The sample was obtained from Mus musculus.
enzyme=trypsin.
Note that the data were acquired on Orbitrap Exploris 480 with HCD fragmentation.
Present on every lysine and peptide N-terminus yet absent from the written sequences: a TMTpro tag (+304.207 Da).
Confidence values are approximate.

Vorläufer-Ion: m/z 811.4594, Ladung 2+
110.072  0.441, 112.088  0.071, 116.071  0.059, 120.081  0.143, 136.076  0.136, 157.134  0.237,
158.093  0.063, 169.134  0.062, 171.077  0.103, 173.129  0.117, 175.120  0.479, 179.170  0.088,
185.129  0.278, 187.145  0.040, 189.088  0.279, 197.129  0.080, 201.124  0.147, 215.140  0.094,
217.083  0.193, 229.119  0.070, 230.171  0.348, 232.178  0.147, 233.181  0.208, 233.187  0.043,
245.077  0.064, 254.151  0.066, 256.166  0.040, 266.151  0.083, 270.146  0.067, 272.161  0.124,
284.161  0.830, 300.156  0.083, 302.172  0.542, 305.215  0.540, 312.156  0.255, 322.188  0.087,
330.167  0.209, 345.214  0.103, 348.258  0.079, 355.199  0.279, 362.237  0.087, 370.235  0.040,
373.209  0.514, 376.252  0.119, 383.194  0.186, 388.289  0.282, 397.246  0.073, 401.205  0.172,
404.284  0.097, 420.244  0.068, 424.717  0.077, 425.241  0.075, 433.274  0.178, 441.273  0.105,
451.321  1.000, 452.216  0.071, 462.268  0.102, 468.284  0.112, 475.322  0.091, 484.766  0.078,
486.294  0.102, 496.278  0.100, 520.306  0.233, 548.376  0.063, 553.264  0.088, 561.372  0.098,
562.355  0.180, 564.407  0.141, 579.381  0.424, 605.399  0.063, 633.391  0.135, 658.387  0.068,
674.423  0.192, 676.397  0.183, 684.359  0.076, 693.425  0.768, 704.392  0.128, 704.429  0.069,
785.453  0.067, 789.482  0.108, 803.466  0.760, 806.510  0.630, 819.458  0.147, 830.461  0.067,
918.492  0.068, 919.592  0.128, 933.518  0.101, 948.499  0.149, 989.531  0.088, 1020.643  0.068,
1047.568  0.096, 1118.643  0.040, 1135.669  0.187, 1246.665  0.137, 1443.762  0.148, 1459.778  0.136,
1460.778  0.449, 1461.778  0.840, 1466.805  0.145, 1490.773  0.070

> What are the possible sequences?
AGSIADEVLSSIR
ID confidence: 99%

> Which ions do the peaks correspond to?
imm(R-NH3)	112.088
y1-NH3+	158.093
y1+	175.120
tag ion	305.215
a1+	348.258
b1+	376.252
b2+	433.274
y4+	462.268
b3+	520.306
a4+	605.399
b4+	633.391
y6+	674.423
b5+	704.429
y7-H2O+	785.453
y7+	803.466
b6+	819.458
y8+	918.492
b7+	948.499
y9+	989.531
b8+	1047.568
y12+	1246.665

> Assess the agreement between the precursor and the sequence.
Calculation gives m/z 811.4576, hence an error of +2.2 ppm.